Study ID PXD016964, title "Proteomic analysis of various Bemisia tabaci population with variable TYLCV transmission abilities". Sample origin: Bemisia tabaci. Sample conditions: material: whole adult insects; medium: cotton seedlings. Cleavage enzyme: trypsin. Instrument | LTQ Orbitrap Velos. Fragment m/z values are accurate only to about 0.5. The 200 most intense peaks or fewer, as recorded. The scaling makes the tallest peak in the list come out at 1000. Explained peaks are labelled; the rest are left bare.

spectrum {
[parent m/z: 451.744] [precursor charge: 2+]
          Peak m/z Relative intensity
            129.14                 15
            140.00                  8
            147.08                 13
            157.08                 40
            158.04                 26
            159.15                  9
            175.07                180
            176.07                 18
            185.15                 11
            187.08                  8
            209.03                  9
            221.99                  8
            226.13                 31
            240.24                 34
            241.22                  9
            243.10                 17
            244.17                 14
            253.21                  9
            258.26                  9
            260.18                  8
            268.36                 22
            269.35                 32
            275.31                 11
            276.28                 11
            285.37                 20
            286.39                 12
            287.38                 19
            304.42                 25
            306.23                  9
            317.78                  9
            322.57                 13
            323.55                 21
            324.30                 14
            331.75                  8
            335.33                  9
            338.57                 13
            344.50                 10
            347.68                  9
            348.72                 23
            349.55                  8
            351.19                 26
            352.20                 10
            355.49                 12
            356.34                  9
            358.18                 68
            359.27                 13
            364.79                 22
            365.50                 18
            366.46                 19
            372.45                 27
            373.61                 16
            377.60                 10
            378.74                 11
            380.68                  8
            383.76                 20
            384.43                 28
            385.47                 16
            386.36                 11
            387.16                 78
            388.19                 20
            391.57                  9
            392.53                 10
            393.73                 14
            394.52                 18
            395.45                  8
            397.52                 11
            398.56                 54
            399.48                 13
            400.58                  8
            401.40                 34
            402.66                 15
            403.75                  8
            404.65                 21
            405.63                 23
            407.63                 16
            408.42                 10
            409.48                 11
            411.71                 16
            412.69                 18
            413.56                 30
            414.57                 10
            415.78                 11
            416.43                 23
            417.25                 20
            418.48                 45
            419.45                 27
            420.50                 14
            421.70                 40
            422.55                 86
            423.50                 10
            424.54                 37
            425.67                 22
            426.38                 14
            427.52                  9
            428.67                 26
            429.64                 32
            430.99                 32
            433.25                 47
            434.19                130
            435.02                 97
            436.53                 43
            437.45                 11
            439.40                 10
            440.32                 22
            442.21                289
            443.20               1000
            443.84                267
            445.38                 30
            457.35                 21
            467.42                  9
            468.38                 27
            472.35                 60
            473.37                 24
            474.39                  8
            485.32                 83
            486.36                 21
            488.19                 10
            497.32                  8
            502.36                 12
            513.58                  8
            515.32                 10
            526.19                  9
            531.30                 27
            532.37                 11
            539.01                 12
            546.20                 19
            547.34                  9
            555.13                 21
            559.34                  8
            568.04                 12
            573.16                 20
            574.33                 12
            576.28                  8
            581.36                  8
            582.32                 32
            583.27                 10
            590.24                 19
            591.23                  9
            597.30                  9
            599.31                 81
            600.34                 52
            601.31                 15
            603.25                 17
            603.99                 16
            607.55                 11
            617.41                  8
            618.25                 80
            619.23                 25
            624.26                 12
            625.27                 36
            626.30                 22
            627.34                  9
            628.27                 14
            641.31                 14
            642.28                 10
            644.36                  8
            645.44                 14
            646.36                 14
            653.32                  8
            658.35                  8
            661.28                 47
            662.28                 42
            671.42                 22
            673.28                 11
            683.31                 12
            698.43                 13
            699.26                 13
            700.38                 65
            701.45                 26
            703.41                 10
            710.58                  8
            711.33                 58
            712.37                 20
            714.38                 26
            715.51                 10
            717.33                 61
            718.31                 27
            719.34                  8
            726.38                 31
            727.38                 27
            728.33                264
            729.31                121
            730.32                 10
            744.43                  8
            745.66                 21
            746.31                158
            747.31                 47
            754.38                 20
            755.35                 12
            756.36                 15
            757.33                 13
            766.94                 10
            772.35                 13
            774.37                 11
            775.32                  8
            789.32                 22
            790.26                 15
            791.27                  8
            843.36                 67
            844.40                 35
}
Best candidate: none found
Neutral mass: 901.473 Da